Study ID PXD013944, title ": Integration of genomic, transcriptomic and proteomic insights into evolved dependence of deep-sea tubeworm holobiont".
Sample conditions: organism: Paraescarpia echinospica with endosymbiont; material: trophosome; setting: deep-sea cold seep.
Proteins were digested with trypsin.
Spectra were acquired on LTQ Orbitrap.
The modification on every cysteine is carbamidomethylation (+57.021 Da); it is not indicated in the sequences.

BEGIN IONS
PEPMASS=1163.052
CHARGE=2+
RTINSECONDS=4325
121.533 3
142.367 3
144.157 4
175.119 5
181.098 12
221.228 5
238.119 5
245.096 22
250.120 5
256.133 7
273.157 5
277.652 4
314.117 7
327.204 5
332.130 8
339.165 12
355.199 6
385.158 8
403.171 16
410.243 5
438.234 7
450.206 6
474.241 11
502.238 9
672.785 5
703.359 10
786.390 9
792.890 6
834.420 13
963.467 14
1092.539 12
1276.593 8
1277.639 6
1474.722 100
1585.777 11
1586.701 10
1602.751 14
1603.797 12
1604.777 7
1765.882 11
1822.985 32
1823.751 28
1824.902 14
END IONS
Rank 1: M(ox)PSAVGYQPTLAEEMGTLQER picked at isotope +1
Conf.: good, 90%
PTMs: oxidation on M1
Calculated monoisotopic mass: 2323.0824 Da
Explained intensity: 57%
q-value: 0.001
Order taken from the database: M1-P2, P9-E13, M15-E20
Peak annotations:
y1: 175.119
b2-CH4SO: 181.098
internal PSA-H2O: 238.119
b2: 245.096
internal PSA: 256.133
b3-H2O: 314.117
b3: 332.130
internal PSAV: 355.199
b4-H2O: 385.158
b4: 403.171
a5: 474.241
b5: 502.238
y14-H2O++: 792.890
y7: 834.420
y8: 963.467
y13: 1474.722
y14-NH3: 1585.777
y14: 1602.751
y15: 1765.882